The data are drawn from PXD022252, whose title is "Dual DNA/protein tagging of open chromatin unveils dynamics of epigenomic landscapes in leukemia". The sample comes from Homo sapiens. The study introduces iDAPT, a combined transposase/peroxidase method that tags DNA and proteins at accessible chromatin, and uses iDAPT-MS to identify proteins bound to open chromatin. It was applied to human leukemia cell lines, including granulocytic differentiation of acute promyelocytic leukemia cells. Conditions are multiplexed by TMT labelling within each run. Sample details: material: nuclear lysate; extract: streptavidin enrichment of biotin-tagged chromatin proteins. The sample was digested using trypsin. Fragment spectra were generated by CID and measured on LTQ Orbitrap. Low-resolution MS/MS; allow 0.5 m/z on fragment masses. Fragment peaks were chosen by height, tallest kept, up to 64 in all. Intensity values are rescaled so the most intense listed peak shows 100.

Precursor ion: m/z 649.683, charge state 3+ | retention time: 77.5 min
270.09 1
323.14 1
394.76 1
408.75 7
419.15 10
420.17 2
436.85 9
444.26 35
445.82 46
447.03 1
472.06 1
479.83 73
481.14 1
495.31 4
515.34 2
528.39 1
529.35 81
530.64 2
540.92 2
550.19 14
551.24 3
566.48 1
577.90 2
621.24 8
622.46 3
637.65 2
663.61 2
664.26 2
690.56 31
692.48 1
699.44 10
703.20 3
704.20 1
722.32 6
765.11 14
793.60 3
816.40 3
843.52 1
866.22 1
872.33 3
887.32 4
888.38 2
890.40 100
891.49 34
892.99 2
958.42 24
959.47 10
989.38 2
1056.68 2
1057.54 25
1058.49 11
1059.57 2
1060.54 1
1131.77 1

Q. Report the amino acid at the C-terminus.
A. Residue: arginine (R).

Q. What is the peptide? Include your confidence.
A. [TMT6plex]-MLNDIAAVPATAMPFR
P(correct): 0.99

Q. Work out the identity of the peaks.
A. b5++ at 408.75, y3 at 419.15, y3 M+1 at 420.17, y8-H2O++ at 436.85, b6++ at 444.26, y8++ at 445.82, b7++ at 479.83, y9++ at 495.31, b8++ at 529.35, y10++ at 530.64, y4 at 550.19, y4 M+1 at 551.24, b9++ at 577.90, y5 at 621.24, b11++ at 664.26, b12-H2O++ at 690.56, b12++ at 699.44, b4 at 703.20, b4 M+1 at 704.20, y6 at 722.32, b13++ at 765.11, b5 at 816.40, y8-H2O at 872.33, b6 at 887.32, b6 M+1 at 888.38, y8 at 890.40, y8 M+1 at 891.49, b7 at 958.42, b7 M+1 at 959.47, b8 at 1057.54, b8 M+1 at 1058.49

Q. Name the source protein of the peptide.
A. Fatty acid synthase (FASN, P49327), residues 453 to 468.